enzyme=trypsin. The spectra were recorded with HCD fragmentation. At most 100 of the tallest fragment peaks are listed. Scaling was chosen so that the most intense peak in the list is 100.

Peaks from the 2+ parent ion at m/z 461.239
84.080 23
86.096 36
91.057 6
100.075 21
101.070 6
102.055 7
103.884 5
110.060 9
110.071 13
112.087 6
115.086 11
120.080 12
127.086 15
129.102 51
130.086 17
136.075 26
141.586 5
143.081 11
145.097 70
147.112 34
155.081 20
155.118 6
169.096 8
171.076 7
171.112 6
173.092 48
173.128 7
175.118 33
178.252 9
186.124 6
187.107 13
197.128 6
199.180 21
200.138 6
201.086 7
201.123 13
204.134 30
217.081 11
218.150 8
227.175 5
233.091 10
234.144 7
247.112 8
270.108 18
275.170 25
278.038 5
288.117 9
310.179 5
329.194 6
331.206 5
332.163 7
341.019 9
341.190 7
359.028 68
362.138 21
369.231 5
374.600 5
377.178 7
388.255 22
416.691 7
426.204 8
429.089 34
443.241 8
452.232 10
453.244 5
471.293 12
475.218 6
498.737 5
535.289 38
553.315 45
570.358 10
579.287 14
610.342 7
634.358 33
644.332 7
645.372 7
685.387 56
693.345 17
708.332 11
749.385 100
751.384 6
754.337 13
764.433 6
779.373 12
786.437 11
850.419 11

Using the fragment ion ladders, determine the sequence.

The neutral mass is 920.463 Da for the 2+ precursor at m/z 461.239.

With water plus a proton (19.018) as the starting point, the y ladder from the C-terminus reads:
y1 147.112: +128.094 = K
y2 204.134: +57.022 = G
y3 275.170: +71.036 = A
y4 388.255: +113.085 = L/I
y5 535.289: +147.034 = M(+15.99)
y6 634.358: +99.069 = V
y7 749.385: +115.027 = D
From the end of the y ladder to the whole peptide (MH+): 172.09 = a gap that fits A + T (order open)

b series, N-terminal end first, starting from the mass of a proton (1.007):
b2 173.092: +172.085 = a gap that fits A + T (order open)
b3 288.117: +115.025 = D

So far the sequence reads [172.085 Da]DVM[Oxidation]LAGK, with masses in place of the unread parts. Any L could be I.

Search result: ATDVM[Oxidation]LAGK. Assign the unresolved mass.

Gap 172.085 -> AT (172.085)
The peptide's calculated mass is 920.464 Da.

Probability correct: 0.95
Ions assigned: Imm-K-17 84.080 | Imm-L/I 86.096 | y1-18 129.102 | y1-17 130.086 | a2 145.097 | y1 147.112 | b2-18 155.081 | b2 173.092 | y2-18 186.124 | y2-17 187.107 | y2 204.134 | b3-18 270.108 | y3 275.170 | b3 288.117 | M[Oxidation]LA internal 332.163 | DVM[Oxidation] internal 362.138 | y4 388.255 | precursor-18^2+ 452.232 | y5-64 471.293 | DVM[Oxidation]L internal 475.218 | y5 535.289 | y6-64 570.358 | y6 634.358 | y7-64 685.387 | y7 749.385 | y8-64 786.437